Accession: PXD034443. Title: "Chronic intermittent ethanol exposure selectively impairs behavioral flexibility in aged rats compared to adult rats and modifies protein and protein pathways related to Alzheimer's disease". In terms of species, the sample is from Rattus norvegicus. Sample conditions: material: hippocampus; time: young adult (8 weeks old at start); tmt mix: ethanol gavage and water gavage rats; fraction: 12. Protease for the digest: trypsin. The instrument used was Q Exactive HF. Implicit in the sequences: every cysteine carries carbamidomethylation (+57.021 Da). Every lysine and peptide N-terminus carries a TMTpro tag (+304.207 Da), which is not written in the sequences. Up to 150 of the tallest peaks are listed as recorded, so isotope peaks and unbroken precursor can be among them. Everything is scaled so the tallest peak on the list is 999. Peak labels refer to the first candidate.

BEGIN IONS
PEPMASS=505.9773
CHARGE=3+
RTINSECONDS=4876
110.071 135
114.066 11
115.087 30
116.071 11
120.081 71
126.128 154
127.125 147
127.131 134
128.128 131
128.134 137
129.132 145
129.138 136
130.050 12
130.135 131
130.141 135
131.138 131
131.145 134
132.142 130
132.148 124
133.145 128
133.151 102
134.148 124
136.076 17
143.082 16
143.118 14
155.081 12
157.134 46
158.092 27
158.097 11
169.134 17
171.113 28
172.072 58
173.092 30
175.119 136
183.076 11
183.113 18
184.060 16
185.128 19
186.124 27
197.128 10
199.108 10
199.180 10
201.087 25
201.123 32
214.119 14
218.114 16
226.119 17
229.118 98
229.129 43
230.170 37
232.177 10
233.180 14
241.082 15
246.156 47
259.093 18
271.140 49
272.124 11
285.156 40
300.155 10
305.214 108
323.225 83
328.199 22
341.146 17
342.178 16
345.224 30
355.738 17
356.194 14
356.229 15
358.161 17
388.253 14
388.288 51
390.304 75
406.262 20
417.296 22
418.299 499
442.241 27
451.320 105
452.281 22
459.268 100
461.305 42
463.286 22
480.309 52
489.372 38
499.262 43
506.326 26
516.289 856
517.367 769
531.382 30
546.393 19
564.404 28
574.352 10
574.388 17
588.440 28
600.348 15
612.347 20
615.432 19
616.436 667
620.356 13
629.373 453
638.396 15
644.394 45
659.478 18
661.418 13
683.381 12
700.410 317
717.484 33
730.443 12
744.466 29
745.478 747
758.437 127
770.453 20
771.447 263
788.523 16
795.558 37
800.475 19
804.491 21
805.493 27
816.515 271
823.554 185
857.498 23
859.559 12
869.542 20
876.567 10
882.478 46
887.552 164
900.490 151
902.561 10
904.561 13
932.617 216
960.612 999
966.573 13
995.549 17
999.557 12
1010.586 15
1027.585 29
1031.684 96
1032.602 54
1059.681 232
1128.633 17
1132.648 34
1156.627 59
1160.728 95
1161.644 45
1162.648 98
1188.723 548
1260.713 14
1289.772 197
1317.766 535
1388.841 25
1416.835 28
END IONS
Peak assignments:
ion	m/z
AA-CO internal	115.087
reporter	126.128
reporter	127.125
reporter	127.131
reporter	128.128
reporter	128.134
reporter	129.132
reporter	129.138
reporter	130.135
reporter	130.141
reporter	131.138
reporter	131.145
reporter	132.142
reporter	132.148
reporter	133.145
reporter	133.151
reporter	134.148
AA internal	143.082
LG-CO internal	143.118
AL-CO internal	157.134
y1-NH3	158.092
LG internal	171.113
GN internal	172.072
EA-CO internal	173.092
y1	175.119
EA-H2O internal	183.076
AL internal	185.128
NV-CO internal	186.124
EA internal	201.087
VE-CO internal	201.123
NV internal	214.119
VE internal	229.118
y2-NH3	229.129
y2	246.156
GNV internal	271.140
EAA internal	272.124
LGN internal	285.156
VEA internal	300.155
tag ion	305.214
y3-NH3	328.199
GNVA internal	342.178
y3	345.224
ALGN internal	356.194
a1	390.304
b1	418.299
y4-NH3	442.241
y4	459.268
a2	489.372
y5-NH3	499.262
y5	516.289
b2	517.367
a3	588.440
y6-NH3	612.347
b3	616.436
y6	629.373
y7-NH3	683.381
y7	700.410
a4	717.484
b4	745.478
y8	771.447
a5	788.523
b5	816.515
a6	859.559
b6-H2O	869.542
y9-H2O	882.478
b6	887.552
y9	900.490
y10	999.557
Assignment: LVVEAALGNVAR (prob. 99%)
Molecular formula: C61[13C]7H119N17[15N]2O19; Theoretical neutral mass: 1514.9105 Da; Error: -0.3 ppm; Intensity explained: 63%; Cleavages seen: 11 of 11; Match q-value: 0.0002